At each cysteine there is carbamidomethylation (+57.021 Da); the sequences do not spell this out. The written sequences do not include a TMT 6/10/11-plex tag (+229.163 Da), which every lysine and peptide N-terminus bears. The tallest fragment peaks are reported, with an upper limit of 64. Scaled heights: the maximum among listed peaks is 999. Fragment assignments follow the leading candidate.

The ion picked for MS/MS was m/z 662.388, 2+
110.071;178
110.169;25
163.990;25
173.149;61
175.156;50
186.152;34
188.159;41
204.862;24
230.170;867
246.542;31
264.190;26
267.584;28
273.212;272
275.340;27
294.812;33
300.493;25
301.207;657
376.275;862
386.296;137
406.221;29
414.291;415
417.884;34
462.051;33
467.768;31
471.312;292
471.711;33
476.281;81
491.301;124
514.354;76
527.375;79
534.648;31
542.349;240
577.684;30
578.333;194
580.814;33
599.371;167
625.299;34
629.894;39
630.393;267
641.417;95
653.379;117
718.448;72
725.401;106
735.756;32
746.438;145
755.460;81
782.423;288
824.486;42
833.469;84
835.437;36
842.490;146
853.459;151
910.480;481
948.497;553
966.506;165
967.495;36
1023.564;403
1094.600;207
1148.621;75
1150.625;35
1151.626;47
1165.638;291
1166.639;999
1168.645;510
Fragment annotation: whole tag (230.170); a1 (273.212); b1 (301.207); y1 (376.275); a2 (386.296); b2 (414.291); b3 (471.312); y2 (491.301); a4 (514.354); b4 (542.349); y3 (578.333); b5 (599.371); precursor-H2O++ (653.379); a6 (718.448); y4 (725.401); b6 (746.438); y5 (782.423); b7 (833.469); y6 (853.459); y7 (910.480); b8 (948.497); y8 (1023.564)
Likeliest peptide: ALGAGFSDK
Chance of being right: 0.99
Next best: none close
Mods: only the fixed ones
Matched intensity: 62%
Bond coverage: 8 of 8
From protein: Trifunctional enzyme subunit beta, mitochondrial (HADHB, A0ABI7XL76)
Stretches of unproven order: none

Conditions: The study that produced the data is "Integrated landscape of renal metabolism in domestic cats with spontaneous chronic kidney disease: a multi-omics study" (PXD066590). The sample was prepared from Felis catus. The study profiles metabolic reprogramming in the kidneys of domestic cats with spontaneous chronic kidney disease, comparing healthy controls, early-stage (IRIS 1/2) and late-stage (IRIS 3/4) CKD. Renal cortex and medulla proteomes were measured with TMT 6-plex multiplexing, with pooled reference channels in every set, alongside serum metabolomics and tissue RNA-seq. Experimental condition: material: kidney cortex. The proteins underwent trypsin digestion. Acquisition was done on Orbitrap Fusion Lumos.